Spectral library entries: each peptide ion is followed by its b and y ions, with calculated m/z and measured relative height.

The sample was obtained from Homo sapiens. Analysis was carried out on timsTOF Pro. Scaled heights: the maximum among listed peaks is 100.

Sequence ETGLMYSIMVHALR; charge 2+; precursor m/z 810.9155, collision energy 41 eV
[231.098:27] = b2
[288.119:44] = b3
[288.203:16] = y2
[359.240:71] = y3
[401.203:76] = b4
[496.299:62] = y4
[532.244:55] = b5
[595.367:69] = y5
[695.307:16] = b6
[726.408:81] = y6
[782.339:18] = b7
[839.492:44] = y7
[926.524:100] = y8
[1089.587:37] = y9
[1125.532:8] = b10
[1220.628:37] = y10
[1390.733:19] = y12

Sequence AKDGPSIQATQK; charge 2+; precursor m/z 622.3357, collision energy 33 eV
[315.166:33] = b3
[372.188:66] = b4
[376.219:100] = y3
[447.256:57] = y4
[469.241:29] = b5
[556.273:54] = b6
[575.315:58] = y5
[688.399:54] = y6
[872.484:28] = y8
[929.505:32] = y9
[1044.532:81] = y10

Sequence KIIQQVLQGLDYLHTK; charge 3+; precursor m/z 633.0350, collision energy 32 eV
[242.168:35] = b4^2+
[242.186:17] = b2
[306.197:33] = b5^2+
[355.270:26] = b3
[355.732:28] = b6^2+
[385.219:43] = y3
[388.701:4] = y6^2+
[412.274:42] = b7^2+
[445.243:12] = y7^2+
[473.753:25] = y8^2+
[476.303:19] = b8^2+
[483.329:14] = b4
[498.303:42] = y4
[504.814:29] = b9^2+
[537.783:30] = y9^2+
[594.325:4] = y10^2+
[611.388:62] = b5
[618.869:13] = b11^2+
[643.859:27] = y11^2+
[661.367:36] = y5
[710.456:100] = b6
[771.917:19] = y13^2+
[776.394:25] = y6
[823.540:65] = b7
[828.459:31] = y14^2+
[885.001:22] = y15^2+
[889.478:37] = y7
[946.499:44] = y8
[951.599:10] = b8
[1008.620:20] = b9
[1074.558:8] = y9
[1121.704:10] = b10
[1187.642:10] = y10
[1399.794:4] = b12

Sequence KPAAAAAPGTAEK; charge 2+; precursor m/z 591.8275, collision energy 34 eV
[226.155:11] = b2
[276.155:7] = y2
[297.192:10] = b3
[347.193:7] = y3
[368.229:11] = b4
[439.266:14] = b5
[448.240:8] = y4
[505.262:10] = y5
[510.303:16] = b6
[581.341:34] = b7
[602.314:100] = y6
[673.352:38] = y7
[678.393:2] = b8
[735.415:9] = b9
[744.389:29] = y8
[815.426:23] = y9
[836.462:11] = b10
[886.463:22] = y10
[907.500:9] = b11
[957.500:21] = y11
[1036.542:9] = b12
[1054.553:18] = y12

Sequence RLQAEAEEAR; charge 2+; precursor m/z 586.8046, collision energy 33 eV
[246.156:51] = y2
[375.199:51] = y3
[469.288:45] = b4
[575.278:100] = y5
[598.331:58] = b5
[669.368:27] = b6
[775.358:76] = y7
[798.410:70] = b7
[903.417:66] = y8
[927.453:85] = b8
[998.490:14] = b9
[1016.501:45] = y9

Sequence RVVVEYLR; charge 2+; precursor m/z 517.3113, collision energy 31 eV
[256.177:42] = b2
[288.203:31] = y2
[355.245:32] = b3
[451.266:33] = y3
[454.314:14] = b4
[580.309:8] = y4
[583.356:100] = b5
[679.377:22] = y5
[746.420:27] = b6
[778.446:21] = y6
[859.504:17] = b7
[877.514:25] = y7

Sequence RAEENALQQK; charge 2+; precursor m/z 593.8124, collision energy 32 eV
[275.171:40] = y2
[403.230:26] = y3
[486.231:39] = b4
[516.314:26] = y4
[587.351:17] = y5
[600.274:29] = b5
[671.311:33] = b6
[701.394:21] = y6
[784.395:100] = b7
[830.437:21] = y7
[912.453:56] = b8
[1040.512:14] = b9

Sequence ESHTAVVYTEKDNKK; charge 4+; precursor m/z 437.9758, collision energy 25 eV
[263.616:49] = b5^2+
[354.141:86] = b3
[389.251:100] = y3
[431.735:87] = y7^2+
[444.217:77] = b8^2+
[455.188:37] = b4
[494.740:84] = b9^2+
[504.278:16] = y4
[526.226:30] = b5
[559.262:14] = b10^2+
[625.294:31] = b6
[632.373:49] = y5
[761.415:14] = y6
[862.463:53] = y7

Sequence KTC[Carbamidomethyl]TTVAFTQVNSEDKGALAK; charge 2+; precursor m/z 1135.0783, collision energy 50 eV
[331.234:93] = y3
[402.271:84] = y4
[459.293:16] = y5
[491.228:90] = b4
[587.388:80] = y6
[592.276:16] = b5
[691.344:75] = b6
[702.414:18] = y7
[762.381:100] = b7
[831.457:34] = y8
[909.450:84] = b8
[918.489:97] = y9
[1010.498:16] = b9
[1032.532:34] = y10
[1131.600:79] = y11
[1138.556:90] = b10
[1360.707:33] = y13
[1578.812:36] = y15
[1682.769:38] = b15

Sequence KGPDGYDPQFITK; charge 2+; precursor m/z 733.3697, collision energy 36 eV
[248.160:65] = y2
[398.203:28] = b4
[508.313:71] = y4
[618.288:29] = b6
[636.372:20] = y5
[733.315:100] = b7
[733.424:64] = y6
[830.368:24] = b8
[848.451:35] = y7
[958.427:32] = b9
[1105.495:28] = b10
[1337.637:39] = y12

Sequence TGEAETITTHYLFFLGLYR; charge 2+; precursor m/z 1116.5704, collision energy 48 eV
[488.199:36] = b5
[508.288:84] = y4
[589.246:37] = b6
[621.372:64] = y5
[702.330:34] = b7
[768.440:67] = y6
[803.378:100] = b8
[915.509:16] = y7
[1028.593:72] = y8
[1041.485:72] = b10
[1191.656:57] = y9
[1204.548:16] = b11
[1530.810:39] = y12